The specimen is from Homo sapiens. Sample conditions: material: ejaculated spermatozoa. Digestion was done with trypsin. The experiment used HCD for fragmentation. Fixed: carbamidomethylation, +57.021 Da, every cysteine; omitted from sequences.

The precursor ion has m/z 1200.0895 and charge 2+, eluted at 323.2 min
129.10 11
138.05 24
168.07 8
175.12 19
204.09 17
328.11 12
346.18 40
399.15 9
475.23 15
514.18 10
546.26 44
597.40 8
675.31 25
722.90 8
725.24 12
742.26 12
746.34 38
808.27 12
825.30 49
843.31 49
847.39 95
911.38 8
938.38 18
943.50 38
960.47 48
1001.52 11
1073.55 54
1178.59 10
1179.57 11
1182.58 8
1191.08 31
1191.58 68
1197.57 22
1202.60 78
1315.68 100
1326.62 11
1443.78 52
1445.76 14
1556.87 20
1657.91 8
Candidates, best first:
1) [Gln->pyro-Glu]-QSEADNNTLKLELITAEAEGNR - 99%
Modified residues: cyclisation to pyroglutamate on the N-terminus; Formula: C99H163N29O40; Precursor error: +1.3 ppm; Intensity explained: 87%; Cleavages seen: 17 of 21; Source protein: Testis-specific gene 10 protein (TSGA10, Q9BZW7); Protein positions: 433-454; Protein's organism: Homo sapiens; Order not fixed by the main ion series: Q1-E3, G20-N21
Labelled peaks:
  1315.68 y_12
  847.39 y_8
  1202.60 y_11
  1191.58 p-17^2
  1073.55 y_10
  1443.78 y_13
  825.30 b_8-18
  843.31 b_8
  960.47 y_9
  546.26 y_5
  346.18 y_3
  943.50 y_17^2
  746.34 y_7
  1191.08 p-18^2
  675.31 y_6
  1197.57 b_11
  1556.87 y_14
  175.12 y_1
  938.38 b_9-18
  475.23 y_4
  328.11 b_3
  725.24 b_7-17
  742.26 b_7
  1179.57 b_11-18
  1326.62 b_12
  399.15 b_4
  1657.91 y_15